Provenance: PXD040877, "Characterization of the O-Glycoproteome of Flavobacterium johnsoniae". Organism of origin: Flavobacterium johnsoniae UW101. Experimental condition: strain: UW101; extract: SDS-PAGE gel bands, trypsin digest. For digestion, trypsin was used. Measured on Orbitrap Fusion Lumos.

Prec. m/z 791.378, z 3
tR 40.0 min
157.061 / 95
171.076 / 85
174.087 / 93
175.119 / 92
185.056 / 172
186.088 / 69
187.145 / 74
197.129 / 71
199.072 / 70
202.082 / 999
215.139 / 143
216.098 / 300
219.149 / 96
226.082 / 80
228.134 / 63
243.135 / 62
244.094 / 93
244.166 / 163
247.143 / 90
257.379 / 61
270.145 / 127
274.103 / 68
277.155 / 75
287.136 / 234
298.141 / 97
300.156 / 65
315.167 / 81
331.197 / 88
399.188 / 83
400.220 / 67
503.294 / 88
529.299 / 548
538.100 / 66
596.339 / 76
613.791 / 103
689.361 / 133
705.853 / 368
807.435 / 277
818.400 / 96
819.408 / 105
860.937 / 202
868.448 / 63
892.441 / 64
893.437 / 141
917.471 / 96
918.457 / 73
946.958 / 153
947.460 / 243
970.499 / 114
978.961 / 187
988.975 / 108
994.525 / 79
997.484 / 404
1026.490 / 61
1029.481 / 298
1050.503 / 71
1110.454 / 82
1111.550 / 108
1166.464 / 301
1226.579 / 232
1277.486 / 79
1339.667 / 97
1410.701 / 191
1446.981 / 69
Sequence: SNITGDM(+15.99)NIAIDH(+57.02)VEGELTNR
Estimated confidence: probable
Modified residues: oxidation on M7 and carbamidomethylation on H13
Molecular formula: C96H158N30O38S
Theoretical neutral mass: 2371.1074 Da
Bonds covered: 13 of 20
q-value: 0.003
From protein: T9SS type A sorting domain-containing protein (Fjoh_3108, A5FF99)
Observed mass: 2371.112 Da
Residues the ladder does not order: S1-N2, G5-M7, N8-I9, G16-E17, L18-N20
Identified fragments:
b2+: 202.082
y18-CH4SO++: 997.484
y12++: 705.853
y18++: 1029.481
y17-CH4SO++ isotope: 947.460
y10+: 1226.579
y12+: 1410.701
y17++: 978.961
b2-NH3+: 185.056
y17-CH4SO++: 946.958
y6+: 689.361
y9+: 1111.550
y14++: 819.408
y10++: 613.791
y11+: 1339.667
b3-NH3+: 298.141
y7+: 818.400
y8+: 917.471
a2+: 174.087
y1+: 175.119
y4+: 503.294
b4-NH3+: 399.188
b3+: 315.167
int TGD: 274.103
int AID: 300.156